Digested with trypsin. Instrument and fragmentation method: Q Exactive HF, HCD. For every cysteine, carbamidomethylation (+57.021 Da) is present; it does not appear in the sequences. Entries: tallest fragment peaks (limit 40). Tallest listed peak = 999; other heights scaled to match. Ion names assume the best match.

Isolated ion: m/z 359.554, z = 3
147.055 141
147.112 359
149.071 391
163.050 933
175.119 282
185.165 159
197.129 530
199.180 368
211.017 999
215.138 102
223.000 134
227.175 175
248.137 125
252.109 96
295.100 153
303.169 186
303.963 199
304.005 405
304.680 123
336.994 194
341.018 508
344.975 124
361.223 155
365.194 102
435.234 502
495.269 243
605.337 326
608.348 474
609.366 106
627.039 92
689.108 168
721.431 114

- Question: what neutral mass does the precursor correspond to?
  The neutral mass is 1075.640 Da, from (m/z − 1.00728) × 3.

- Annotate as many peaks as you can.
  m/z 147.112: y1
m/z 495.269: y4
m/z 248.137: y4++
m/z 608.348: y5
m/z 304.680: y5++
m/z 721.431: y6
m/z 361.223: y6++
m/z 215.138: a2

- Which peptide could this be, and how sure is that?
  EIIILHNPK
Estimated confidence: 99%